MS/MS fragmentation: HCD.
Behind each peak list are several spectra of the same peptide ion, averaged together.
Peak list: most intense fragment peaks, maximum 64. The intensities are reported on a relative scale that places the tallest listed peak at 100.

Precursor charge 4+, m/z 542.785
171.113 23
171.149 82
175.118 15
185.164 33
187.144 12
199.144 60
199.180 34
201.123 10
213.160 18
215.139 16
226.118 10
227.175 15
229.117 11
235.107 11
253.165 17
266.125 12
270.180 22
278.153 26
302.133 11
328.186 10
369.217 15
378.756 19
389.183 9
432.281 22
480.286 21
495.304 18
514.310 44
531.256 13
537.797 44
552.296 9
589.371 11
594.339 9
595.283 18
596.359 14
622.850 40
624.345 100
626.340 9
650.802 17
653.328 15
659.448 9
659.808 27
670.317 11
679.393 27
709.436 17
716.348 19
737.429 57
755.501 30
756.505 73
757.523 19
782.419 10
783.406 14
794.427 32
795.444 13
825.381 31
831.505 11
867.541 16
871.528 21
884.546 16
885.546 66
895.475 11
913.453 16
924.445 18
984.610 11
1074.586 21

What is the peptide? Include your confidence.
LRPGAELLEGAHVGN[+0.9840]FVEMK (near certain, 99%)

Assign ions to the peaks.
278.15: y2 +MK
653.33: y5 +FVE
825.38: y7 +GN[+0.9840]
924.45: y8 +V
531.26: y9^2 +H
595.28: y11^2 +GA
659.81: y12^2 +E
716.35: y13^2 +L
495.30: b5
624.35: b6 +E
737.43: b7 +L
369.22: b7^2
389.18: y3-18
650.80: y12-18^2
253.17: b2-17
175.12: b3-18^2
596.36: a6
709.44: a7
226.12: internal-PGA
266.13: internal-GAH